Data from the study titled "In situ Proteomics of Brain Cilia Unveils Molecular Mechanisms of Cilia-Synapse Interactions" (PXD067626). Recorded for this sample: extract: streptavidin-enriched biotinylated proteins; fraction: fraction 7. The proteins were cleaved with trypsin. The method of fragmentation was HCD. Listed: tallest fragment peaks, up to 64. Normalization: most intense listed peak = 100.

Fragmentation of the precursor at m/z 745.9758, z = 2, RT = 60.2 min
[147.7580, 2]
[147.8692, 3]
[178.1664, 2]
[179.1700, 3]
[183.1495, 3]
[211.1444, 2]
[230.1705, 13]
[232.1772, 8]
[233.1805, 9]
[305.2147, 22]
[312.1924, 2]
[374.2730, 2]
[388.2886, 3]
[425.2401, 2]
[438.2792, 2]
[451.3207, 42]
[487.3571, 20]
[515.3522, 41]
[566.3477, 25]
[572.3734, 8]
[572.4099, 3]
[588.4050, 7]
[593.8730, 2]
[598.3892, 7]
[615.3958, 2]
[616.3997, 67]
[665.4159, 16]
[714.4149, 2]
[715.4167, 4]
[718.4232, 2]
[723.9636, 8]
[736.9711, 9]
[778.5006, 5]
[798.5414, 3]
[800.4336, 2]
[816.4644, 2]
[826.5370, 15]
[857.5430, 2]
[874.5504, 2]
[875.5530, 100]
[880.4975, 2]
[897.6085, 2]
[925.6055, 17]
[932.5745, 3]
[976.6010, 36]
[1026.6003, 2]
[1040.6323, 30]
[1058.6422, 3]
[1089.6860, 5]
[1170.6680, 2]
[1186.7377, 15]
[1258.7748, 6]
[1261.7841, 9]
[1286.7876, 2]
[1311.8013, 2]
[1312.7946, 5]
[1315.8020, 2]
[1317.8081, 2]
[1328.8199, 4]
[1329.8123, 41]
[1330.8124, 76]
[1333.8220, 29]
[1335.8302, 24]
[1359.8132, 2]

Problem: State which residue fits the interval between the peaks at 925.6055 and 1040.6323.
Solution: The residue matching the gap of 115.0268 is aspartate (D), residue mass 115.0269.

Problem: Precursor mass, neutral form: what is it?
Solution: 1489.937 Da; that is (m/z − 1.00728) times 2.

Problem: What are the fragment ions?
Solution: 183.1495: int. PL-CO; 211.1444: int. PL; 305.2147: whole tag; 312.1924: int. ITP; 374.2730: a1; 425.2401: int. PLVD; 438.2792: y5++; 451.3207: y1; 487.3571: a2; 515.3522: b2; 566.3477: y2; 588.4050: a3; 598.3892: b3-H2O; 616.3997: b3; 665.4159: y3; 736.9711: precursor-H2O++; 778.5006: y4; 798.5414: a5; 826.5370: b5; 857.5430: y5-H2O; 875.5530: y5; 897.6085: a6; 925.6055: b6; 976.6010: y6; 1040.6323: b7; 1089.6860: y7

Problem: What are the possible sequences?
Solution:
1) [TMTpro]-PITPLVDK[TMTpro] (99%)

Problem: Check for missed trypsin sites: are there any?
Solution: Count: 0.

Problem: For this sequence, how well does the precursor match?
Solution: Since the calculated m/z is 745.9755, the error works out to +0.4 ppm.

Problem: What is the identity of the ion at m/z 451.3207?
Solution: m/z 451.3207 is identified as y1, representing the last residue (K), charge 1+.